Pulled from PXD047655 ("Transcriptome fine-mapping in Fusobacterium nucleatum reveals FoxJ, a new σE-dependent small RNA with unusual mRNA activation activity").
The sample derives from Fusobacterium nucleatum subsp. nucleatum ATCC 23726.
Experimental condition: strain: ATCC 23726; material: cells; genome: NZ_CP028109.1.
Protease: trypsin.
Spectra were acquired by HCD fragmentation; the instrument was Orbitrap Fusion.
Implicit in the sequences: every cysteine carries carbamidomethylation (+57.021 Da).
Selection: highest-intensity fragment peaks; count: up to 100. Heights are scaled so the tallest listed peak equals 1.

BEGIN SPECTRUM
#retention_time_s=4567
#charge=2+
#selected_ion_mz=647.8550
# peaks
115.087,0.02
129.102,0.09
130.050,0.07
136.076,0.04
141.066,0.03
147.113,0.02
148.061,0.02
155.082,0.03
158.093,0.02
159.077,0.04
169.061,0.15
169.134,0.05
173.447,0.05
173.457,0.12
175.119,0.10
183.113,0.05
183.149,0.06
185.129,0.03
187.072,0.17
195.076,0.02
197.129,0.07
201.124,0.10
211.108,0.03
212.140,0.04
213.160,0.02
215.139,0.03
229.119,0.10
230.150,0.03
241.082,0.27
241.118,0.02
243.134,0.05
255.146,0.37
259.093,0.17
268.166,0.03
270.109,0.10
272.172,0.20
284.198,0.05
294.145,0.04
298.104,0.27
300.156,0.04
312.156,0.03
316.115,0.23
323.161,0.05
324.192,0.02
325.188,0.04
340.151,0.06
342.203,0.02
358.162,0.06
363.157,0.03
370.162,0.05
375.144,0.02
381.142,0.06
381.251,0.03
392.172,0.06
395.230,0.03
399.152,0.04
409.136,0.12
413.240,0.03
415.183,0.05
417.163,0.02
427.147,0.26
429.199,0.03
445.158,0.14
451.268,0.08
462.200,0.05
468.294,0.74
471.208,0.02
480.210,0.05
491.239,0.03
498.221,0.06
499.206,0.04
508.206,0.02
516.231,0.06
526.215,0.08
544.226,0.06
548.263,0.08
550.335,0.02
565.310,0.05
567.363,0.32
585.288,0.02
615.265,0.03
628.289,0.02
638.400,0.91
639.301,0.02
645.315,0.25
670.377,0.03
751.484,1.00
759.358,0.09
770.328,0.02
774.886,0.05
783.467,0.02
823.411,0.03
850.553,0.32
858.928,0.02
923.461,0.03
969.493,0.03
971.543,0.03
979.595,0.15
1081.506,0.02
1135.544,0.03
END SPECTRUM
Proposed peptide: EGEEVIAVPVPR
Confidence in the match: near certain
Modifications: none | Precursor error: +2.0 ppm | Bond coverage: 9 of 11 | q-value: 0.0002 | Order not fixed by the main ion series: E1-G2, P9-V10
Labelled peaks: 158.093 is y1-NH3, 159.077 is a2, 169.061 is b2-H2O, 169.134 is VP-CO internal, 175.119 is y1, 185.129 is IA internal, 187.072 is b2, 197.129 is VP internal, 201.124 is EV-CO internal, 211.108 is EV-H2O internal, 213.160 is VI internal, 229.119 is EV internal, 241.082 is EE-H2O internal, 255.146 is y2-NH3, 259.093 is EE internal, 268.166 is AVP internal, 272.172 is y2, 284.198 is VIA internal, 298.104 is b3-H2O, 316.115 is b3, 324.192 is EVI-H2O internal, 340.151 is EEV-H2O internal, 342.203 is EVI internal, 358.162 is EEV internal, 381.251 is IAVP internal, 413.240 is EVIA internal, 415.183 is GEEV internal, 417.163 is a4, 427.147 is b4-H2O, 445.158 is b4, 451.268 is y4-NH3, 468.294 is y4, 516.231 is a5, 526.215 is b5-H2O, 544.226 is b5, 550.335 is y5-NH3, 567.363 is y5, 638.400 is y6, 639.301 is b6-H2O, 751.484 is y7, 850.553 is y8, 979.595 is y9
Likely co-fragmented peptide: IKLEGEITSPINPGVGCR (3+), giving 392.172 is y3, 491.239 is y4, 548.263 is y5, 645.315 is y6, 670.377 is b6, 759.358 is y7, 783.467 is b7, 969.493 is y9, 971.543 is b9